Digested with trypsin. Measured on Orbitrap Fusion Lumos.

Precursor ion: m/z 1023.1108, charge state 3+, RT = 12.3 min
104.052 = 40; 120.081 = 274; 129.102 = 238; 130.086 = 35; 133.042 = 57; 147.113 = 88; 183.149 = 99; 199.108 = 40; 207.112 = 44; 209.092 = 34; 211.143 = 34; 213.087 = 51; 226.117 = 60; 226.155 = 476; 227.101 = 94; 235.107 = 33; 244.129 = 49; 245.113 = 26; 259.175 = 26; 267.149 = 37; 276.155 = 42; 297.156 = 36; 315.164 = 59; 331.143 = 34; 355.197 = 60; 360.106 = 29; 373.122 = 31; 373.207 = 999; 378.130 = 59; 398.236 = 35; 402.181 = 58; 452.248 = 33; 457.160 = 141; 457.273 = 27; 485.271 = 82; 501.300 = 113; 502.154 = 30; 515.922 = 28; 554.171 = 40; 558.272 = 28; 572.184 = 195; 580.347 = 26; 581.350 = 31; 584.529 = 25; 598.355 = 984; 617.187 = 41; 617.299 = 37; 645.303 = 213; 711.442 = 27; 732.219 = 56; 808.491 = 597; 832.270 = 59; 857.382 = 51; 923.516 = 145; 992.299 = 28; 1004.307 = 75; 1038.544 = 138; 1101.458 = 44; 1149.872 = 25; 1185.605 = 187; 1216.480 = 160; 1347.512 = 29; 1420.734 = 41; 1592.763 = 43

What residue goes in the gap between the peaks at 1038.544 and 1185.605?
Here the gap is 147.061, a match for phenylalanine (F) with its residue mass of 147.068.

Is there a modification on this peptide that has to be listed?
Yes, the peptide has carbamidomethylation on C6.

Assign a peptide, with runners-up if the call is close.
DKAGLC(+57.02)PDEDDMEGDSFFDDPIPKPEK (confident, 99%)

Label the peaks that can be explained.
104.052,Imm-M
120.081,Imm-F
129.102,y1-18
130.086,y1-17
133.042,Imm-C(cam)
147.113,y1
183.149,internal PI-28
207.112,internal SF-28
211.143,internal PI
213.087,internal PD
226.117,b2-18
226.155,internal PK
227.101,b2-17
235.107,internal SF
244.129,b2
276.155,y2
297.156,b3-18
315.164,b3
331.143,internal GLC(+57.02)
355.197,y3-18
373.207,y3
378.130,internal FDD
402.181,internal AGLC(+57.02)
452.248,internal PKPE
457.273,a5
485.271,b5
501.300,y4
572.184,internal PDEDD
580.347,y5-18
598.355,y5
645.303,b6
711.442,y6
808.491,y7
857.382,b8
923.516,y8
1038.544,y9
1101.458,b10
1185.605,y10
1216.480,b11
1347.512,b12

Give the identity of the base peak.
The ion observed at m/z 373.207 is y3. It represents the last 3 residues (PEK), charge 1+.

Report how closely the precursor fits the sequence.
Taking 1023.1110 as the calculated m/z, the error equals -0.2 ppm.